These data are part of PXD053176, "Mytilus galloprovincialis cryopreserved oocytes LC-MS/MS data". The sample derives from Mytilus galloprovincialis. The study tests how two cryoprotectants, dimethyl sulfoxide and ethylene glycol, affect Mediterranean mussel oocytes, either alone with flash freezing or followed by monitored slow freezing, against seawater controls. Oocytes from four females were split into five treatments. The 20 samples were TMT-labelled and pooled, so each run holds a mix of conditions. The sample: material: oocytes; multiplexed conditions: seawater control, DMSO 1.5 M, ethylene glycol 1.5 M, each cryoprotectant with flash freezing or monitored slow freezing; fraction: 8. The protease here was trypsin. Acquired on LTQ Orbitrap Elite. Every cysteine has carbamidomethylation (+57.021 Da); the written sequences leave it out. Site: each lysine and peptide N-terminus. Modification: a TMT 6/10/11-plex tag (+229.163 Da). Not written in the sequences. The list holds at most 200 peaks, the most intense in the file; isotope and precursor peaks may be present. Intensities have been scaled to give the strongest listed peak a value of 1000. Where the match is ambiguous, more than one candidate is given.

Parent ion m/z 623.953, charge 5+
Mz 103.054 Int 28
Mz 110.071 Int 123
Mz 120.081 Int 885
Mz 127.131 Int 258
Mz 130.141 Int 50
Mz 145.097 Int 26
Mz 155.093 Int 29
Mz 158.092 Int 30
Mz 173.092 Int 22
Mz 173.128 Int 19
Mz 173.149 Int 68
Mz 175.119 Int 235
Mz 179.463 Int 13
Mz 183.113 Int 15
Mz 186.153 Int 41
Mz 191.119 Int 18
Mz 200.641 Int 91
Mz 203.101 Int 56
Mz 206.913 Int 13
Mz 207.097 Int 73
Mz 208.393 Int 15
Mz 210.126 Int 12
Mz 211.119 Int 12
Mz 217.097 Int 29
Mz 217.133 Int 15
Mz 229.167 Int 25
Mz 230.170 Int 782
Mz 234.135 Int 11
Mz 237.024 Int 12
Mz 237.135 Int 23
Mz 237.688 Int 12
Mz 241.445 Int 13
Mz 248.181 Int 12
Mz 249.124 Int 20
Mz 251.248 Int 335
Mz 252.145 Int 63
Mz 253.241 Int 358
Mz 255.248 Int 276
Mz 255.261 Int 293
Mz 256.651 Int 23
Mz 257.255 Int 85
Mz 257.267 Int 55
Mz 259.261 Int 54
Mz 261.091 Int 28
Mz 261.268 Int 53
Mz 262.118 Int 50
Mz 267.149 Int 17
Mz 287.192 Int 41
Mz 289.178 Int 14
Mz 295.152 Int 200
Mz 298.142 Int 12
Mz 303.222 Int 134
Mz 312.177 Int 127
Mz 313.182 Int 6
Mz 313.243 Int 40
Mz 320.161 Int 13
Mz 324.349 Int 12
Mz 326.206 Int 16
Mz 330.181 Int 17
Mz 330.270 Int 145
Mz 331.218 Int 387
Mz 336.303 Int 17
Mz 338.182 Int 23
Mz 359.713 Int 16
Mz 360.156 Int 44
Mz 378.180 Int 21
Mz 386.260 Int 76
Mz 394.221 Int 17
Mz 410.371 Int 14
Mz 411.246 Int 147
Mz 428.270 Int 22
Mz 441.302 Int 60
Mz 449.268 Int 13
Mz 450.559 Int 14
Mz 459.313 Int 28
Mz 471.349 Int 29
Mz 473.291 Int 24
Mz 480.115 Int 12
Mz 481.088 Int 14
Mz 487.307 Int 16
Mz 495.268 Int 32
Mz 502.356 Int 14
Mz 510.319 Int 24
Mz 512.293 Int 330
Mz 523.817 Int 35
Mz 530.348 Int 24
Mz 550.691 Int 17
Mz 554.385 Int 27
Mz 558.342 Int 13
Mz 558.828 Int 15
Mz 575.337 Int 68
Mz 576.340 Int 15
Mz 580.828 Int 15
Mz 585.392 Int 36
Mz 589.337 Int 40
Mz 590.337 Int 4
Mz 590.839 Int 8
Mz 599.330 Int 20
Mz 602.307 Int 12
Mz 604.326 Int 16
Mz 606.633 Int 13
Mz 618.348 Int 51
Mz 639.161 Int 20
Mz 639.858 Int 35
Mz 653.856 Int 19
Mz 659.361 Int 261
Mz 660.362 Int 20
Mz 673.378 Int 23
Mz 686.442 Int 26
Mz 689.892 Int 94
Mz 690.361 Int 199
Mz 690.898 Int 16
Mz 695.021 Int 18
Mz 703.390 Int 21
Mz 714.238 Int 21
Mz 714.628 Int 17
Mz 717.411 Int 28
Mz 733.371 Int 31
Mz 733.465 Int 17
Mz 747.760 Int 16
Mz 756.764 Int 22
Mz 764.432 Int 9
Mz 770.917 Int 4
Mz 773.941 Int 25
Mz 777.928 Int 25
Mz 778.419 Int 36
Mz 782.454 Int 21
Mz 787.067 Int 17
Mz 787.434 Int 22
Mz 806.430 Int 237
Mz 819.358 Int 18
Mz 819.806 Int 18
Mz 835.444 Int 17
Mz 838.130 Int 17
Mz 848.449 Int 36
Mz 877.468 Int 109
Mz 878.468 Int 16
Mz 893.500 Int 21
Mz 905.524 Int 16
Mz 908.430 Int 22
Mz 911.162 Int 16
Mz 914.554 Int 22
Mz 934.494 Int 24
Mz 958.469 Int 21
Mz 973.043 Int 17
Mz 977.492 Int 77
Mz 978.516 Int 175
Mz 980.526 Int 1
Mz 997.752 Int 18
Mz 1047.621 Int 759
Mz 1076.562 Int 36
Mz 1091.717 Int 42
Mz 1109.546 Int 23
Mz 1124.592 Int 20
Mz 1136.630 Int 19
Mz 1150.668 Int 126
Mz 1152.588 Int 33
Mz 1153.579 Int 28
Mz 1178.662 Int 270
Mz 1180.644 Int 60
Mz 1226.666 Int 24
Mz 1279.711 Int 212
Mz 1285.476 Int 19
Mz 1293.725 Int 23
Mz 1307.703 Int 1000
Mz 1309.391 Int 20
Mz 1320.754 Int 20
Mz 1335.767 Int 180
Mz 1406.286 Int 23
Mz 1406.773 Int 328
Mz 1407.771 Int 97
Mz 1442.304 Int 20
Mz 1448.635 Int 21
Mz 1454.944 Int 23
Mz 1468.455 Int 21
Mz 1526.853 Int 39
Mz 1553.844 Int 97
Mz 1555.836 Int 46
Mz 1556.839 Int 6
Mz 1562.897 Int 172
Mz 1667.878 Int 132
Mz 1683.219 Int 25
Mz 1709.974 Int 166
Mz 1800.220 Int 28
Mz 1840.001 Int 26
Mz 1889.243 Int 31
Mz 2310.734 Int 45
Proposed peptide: TPFDKMEVFNIKTAFFTVHR, probability 99%
Modifications: only the fixed ones
Elemental formula: C138[13C]12H230N31[15N]3O35S
Monoisotopic mass: 3114.7297 Da
Backbone bonds with an ion: 19 of 19
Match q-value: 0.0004
Protein: Vitellogenin domain-containing protein (MGAL_10B034052, A0A8B6EE10)
Residues: 505-524
Species: Mytilus galloprovincialis
Order not fixed by the main ion series: none
Fragment assignments: 175.119 = y1 +R; 312.177 = y2 +H; 411.246 = y3 +V; 512.293 = y4 +T; 256.651 = y4++; 659.361 = y5 +F; 330.181 = y5++; 806.430 = y6 +F; 877.468 = y7 +A; 978.516 = y8 +T; 1335.767 = y9 +K; 1562.897 = y11 +NI; 1709.974 = y12 +F; 331.218 = b1 +T; 428.270 = b2 +P; 575.337 = b3 +F; 690.361 = b4 +D; 1047.621 = b5 +K; 1178.662 = b6 +M; 1307.703 = b7 +E; 1406.773 = b8 +V; 1553.844 = b9 +F; 1667.878 = b10 +N; 158.092 = y1-NH3; 295.152 = y2-NH3; 394.221 = y3-NH3; 495.268 = y4-NH3; 580.828 = b6-H2O++; 1293.725 = b16-H2O++; 303.222 = a1; 1150.668 = a6; 1279.711 = a7; 145.097 = int. TA-CO; 173.092 = int. TA; 237.135 = int. VH; 249.124 = int. FT; 261.091 = int. ME; 262.118 = int. FN; 320.161 = int. TAF; 338.182 = int. TVH; 360.156 = int. PFD; 441.302 = int. KT-H2O; 459.313 = int. KT; 471.349 = int. IK; 473.291 = int. DK; 530.348 = int. KTA; 585.392 = int. NIK; 618.348 = int. KME; 686.442 = int. NIKT; 717.411 = int. PFDK; 733.371 = int. DKME; 848.449 = int. PFDKM; 977.492 = int. PFDKME; 110.071 = imm. H; 120.081 = imm. F; 230.170 = tag ion; 127.131 = reporter; 130.141 = reporter; 313.182 = y2 13C; 576.340 = b3 13C; 660.362 = y5 13C; 878.468 = y7 13C; 1407.771 = b8 13C